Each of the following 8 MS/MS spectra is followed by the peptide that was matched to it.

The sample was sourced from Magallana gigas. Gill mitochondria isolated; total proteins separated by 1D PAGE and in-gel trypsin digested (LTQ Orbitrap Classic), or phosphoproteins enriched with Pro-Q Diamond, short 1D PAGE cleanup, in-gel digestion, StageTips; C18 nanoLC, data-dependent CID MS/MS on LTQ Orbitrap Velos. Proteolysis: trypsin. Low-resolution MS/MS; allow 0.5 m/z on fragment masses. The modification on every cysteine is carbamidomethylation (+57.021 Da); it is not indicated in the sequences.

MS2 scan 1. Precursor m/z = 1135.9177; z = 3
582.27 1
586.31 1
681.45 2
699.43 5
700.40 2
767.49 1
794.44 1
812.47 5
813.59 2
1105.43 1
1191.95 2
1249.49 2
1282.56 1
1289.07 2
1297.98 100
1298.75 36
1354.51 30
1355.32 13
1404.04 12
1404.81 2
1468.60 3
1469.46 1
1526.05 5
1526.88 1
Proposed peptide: EIIDEVLPDVPVVMLEETSHSVWVNSEALR 0.90
Protein: Amidohydrolase 3 domain-containing protein (A0A8W8J3Z7); Taxon: Magallana gigas; Order taken from the database: E1-I3, P8-D9, V10-R30
Fragment ions: 699.43: b(6) | 700.40: b(6) M+1 | 812.47: b(7) | 813.59: b(7) M+1 | 1191.95: y(21) 2+ | 1297.98: y(23) 2+ | 1354.51: y(24) 2+ | 1404.04: y(25) 2+ | 1468.60: y(26) 2+ | 1526.05: y(27) 2+

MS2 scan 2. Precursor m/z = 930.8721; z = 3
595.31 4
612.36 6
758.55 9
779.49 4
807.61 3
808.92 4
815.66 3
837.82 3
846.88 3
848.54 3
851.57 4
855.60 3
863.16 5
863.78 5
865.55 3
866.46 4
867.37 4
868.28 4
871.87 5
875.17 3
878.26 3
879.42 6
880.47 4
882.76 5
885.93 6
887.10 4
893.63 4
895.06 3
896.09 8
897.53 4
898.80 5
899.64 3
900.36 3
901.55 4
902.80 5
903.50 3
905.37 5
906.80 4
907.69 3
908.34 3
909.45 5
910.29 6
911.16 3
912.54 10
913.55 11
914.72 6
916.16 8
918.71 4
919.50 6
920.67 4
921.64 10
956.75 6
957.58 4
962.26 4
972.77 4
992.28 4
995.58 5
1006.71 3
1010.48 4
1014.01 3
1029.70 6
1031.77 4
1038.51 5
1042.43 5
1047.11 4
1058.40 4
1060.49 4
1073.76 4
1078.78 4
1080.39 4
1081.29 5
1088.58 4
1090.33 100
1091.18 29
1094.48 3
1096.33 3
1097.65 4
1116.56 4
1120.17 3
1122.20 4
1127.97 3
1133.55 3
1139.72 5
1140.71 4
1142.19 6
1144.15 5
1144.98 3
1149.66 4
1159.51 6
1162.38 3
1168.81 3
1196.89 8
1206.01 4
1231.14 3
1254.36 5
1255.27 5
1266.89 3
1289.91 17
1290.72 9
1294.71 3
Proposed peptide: VLADNVPGLGILLRPIIDYLPSWQK 0.99
Order taken from the database: V1-L2, A3-V6, P7-I16, I17-D18, Y19-K25
Fragment ions: 612.36: b(6) | 758.55: y(6) or y(12) 2+ | 921.64: y(7) | 1090.33: y(19) 2+ | 1149.66: y(9) | 1289.91: y(23) 2+

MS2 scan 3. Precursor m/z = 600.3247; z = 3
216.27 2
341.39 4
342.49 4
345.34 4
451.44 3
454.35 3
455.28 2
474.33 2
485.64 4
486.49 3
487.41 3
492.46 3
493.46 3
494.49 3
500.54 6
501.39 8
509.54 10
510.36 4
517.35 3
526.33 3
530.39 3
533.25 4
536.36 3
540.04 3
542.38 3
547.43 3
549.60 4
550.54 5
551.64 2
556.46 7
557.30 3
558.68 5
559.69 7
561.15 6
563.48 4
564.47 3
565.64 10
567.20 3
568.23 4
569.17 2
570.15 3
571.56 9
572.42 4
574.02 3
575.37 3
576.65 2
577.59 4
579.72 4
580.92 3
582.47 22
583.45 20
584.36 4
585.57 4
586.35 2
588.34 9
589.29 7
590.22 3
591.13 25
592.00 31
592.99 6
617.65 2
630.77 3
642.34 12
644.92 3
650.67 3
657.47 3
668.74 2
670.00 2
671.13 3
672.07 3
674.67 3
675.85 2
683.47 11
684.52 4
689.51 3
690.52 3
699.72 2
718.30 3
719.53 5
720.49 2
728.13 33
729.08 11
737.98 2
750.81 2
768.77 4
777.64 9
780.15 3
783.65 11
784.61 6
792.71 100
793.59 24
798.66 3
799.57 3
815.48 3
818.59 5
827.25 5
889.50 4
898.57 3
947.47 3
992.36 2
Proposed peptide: SKEGDRVETNPQLVVK 0.99
Order taken from the database: E3-D5, R6-E8, T9-N10, P11-V14, V15-K16
Fragment ions: 216.27: b(2) | 517.35: b(5) | 571.56: y(15) 3+ | 642.34: y(11) 2+ | 683.47: y(6) | 684.52: y(6) M+1 | 728.13: y(13) 2+ or b(13) 2+ | 777.64: b(14) 2+ | 783.65: y(14)-H2O 2+ | 792.71: y(14) 2+ | 898.57: y(8)

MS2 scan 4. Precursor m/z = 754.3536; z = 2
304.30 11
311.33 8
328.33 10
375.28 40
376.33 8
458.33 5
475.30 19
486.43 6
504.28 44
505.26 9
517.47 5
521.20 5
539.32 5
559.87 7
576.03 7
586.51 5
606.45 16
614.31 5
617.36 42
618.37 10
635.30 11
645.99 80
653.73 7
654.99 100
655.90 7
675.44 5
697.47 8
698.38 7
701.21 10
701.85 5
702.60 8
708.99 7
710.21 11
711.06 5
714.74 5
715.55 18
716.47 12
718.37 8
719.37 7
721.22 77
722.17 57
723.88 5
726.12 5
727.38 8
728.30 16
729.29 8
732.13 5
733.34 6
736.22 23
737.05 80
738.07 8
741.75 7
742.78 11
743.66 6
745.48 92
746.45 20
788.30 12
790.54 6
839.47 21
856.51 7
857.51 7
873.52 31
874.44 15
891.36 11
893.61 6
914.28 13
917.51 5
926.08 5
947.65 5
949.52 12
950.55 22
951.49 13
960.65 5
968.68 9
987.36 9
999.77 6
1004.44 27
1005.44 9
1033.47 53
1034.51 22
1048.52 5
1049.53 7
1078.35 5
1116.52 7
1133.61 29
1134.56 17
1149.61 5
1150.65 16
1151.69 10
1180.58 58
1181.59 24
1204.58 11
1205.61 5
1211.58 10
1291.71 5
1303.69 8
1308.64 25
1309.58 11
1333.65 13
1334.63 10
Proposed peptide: AQQFCQQLEAER 0.99
Order taken from the database: A1-Q2
Fragment ions: 304.30: y(2) | 328.33: b(3) | 375.28: y(3) | 376.33: y(3) M+1 | 458.33: b(4)-NH3 | 475.30: b(4) | 504.28: y(4) | 505.26: y(4) M+1 | 517.47: y(8) 2+ | 617.36: y(5) | 618.37: y(5) M+1 | 635.30: b(5) | 645.99: y(10)-H2O 2+ | 654.99: y(10) 2+ | 727.38: y(6)-H2O | 856.51: y(7)-NH3 | 873.52: y(7) | 874.44: y(7) M+1 | 891.36: b(7) | 1004.44: b(8) | 1005.44: b(8) M+1 | 1033.47: y(8) | 1034.51: y(8) M+1 | 1116.52: b(9)-NH3 | 1133.61: b(9) | 1134.56: b(9) M+1 | 1180.58: y(9) | 1181.59: y(9) M+1 | 1204.58: b(10) | 1205.61: b(10) M+1 | 1291.71: y(10)-NH3 | 1308.64: y(10) | 1309.58: y(10) M+1 | 1333.65: b(11) | 1334.63: b(11) M+1

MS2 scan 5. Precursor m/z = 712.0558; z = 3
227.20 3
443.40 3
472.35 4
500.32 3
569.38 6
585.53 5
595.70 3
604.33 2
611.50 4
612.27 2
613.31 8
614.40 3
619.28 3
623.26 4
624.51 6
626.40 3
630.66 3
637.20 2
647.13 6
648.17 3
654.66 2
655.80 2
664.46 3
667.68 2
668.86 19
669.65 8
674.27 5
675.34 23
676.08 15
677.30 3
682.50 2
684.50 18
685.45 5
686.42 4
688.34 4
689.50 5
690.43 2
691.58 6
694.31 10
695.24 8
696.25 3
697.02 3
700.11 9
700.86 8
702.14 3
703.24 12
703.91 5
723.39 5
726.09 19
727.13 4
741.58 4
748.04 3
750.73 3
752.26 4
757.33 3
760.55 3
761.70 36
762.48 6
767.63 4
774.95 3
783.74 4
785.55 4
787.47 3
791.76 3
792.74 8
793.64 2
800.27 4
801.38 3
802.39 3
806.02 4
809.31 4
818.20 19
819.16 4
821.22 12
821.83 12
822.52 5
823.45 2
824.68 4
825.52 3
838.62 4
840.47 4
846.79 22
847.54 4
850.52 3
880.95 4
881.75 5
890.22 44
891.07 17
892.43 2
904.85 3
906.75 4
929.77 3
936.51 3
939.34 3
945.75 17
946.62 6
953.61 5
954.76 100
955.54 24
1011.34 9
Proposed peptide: ILESGLATGASTFVVAYAVHK 0.99
Order taken from the database: G9-V14, A16-K21
Fragment ions: 227.20: b(2) | 500.32: b(5) | 613.31: b(6) | 614.40: b(6) M+1 | 675.34: y(13) 2+ | 684.50: b(7) | 685.45: b(7) M+1 | 688.34: y(6) | 726.09: y(14) 2+ | 761.70: y(15) 2+ | 785.55: b(8) | 787.47: y(7) | 818.20: y(16) 2+ | 846.79: y(17) 2+ | 890.22: y(18) 2+ | 945.75: y(19)-H2O 2+ | 954.76: y(19) 2+ | 1011.34: y(20) 2+

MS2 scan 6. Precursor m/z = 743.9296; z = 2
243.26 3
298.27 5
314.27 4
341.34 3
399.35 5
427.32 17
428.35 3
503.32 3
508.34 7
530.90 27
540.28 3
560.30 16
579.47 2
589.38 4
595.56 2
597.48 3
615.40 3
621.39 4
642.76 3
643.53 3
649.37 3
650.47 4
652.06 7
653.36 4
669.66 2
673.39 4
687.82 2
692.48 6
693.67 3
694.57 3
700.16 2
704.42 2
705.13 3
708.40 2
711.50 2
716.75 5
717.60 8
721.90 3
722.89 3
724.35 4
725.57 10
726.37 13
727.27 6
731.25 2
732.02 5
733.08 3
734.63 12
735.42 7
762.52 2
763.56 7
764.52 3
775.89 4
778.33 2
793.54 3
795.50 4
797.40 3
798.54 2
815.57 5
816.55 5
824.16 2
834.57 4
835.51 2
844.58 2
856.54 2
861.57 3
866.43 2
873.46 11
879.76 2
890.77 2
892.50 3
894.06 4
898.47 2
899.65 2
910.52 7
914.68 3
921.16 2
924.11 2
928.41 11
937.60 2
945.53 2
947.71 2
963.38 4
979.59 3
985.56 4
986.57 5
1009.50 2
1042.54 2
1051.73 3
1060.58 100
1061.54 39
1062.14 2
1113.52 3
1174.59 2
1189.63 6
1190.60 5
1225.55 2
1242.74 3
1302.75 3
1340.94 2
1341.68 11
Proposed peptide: LALEPEAAAIYVVK 0.99
Order taken from the database: L1-A2, P5-E6, Y11-K14
Fragment ions: 298.27: b(3) | 399.35: a(4) | 427.32: b(4) | 428.35: b(4) M+1 | 508.34: y(4) | 530.90: y(10) 2+ | 621.39: y(5) | 653.36: b(6) | 692.48: y(6) | 693.67: y(6) M+1 | 724.35: b(7) | 734.63: precursor-H2O 2+ | 763.56: y(7) | 764.52: y(7) M+1 | 795.50: b(8) | 834.57: y(8) | 835.51: y(8) M+1 | 866.43: b(9) | 979.59: b(10) | 1060.58: y(10) | 1061.54: y(10) M+1 | 1189.63: y(11) | 1190.60: y(11) M+1 | 1302.75: y(12)

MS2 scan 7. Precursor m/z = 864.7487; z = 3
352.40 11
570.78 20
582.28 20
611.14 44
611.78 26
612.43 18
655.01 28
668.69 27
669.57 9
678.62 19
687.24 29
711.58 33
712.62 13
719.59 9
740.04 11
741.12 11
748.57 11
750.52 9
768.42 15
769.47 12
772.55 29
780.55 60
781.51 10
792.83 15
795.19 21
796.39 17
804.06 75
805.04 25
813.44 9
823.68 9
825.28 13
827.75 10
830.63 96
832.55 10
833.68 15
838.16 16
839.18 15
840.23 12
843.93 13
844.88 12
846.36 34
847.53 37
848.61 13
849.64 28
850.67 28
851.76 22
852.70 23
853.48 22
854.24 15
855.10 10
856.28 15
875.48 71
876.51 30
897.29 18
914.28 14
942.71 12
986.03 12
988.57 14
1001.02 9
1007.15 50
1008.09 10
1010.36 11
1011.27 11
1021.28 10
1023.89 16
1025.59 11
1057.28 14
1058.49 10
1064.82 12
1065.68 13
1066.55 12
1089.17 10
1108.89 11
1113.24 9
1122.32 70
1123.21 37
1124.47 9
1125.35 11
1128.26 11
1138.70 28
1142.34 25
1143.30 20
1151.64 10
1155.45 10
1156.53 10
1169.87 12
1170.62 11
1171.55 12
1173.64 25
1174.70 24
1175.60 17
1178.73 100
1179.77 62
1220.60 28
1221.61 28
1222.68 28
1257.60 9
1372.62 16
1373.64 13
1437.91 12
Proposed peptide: EGCDSGKPILVTDPNCPESLIYK 0.90
Order taken from the database: E1-L10, P14-C16, P17-I21, Y22-K23
Fragment ions: 611.14: y(10) 2+ | 768.42: y(13) 2+ | 849.64: y(7) | 1142.34: b(21) 2+ | 1156.53: b(11) | 1220.60: y(10) | 1257.60: b(12) | 1372.62: b(13) | 1373.64: b(13) M+1

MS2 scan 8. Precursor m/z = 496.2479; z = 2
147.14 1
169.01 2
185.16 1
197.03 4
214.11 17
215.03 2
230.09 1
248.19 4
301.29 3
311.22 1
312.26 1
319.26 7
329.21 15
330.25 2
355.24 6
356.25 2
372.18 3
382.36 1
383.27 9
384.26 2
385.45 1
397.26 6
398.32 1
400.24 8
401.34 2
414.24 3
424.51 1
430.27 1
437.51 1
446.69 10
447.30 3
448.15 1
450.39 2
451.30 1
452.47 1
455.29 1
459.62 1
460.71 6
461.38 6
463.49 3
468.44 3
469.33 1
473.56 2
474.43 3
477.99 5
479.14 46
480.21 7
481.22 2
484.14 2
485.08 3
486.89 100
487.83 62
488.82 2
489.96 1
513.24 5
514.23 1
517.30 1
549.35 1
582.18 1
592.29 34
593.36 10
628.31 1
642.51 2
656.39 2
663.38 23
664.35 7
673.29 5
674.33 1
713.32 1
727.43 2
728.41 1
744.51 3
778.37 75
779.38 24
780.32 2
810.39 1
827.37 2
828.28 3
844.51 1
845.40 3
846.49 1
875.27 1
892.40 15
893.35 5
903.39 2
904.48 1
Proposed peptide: VNDALCATK 0.99
Order taken from the database: none
Fragment ions: 197.03: b(2)-NH3 | 214.11: b(2) | 248.19: y(2) | 319.26: y(3) | 329.21: b(3) | 372.18: a(4) | 383.27: b(4)-NH3 | 384.26: b(4)-NH3 M+1 | 400.24: b(4) | 401.34: b(4) M+1 | 446.69: y(8) 2+ | 479.14: y(4) | 480.21: y(4) M+1 | 486.89: precursor-H2O 2+ | 513.24: b(5) | 514.23: b(5) M+1 | 592.29: y(5) | 593.36: y(5) M+1 | 663.38: y(6) | 664.35: y(6) M+1 | 673.29: b(6) | 674.33: b(6) M+1 | 778.37: y(7) | 779.38: y(7) M+1 | 828.28: b(8)-NH3 | 845.40: b(8) | 846.49: b(8) M+1 | 892.40: y(8) | 893.35: y(8) M+1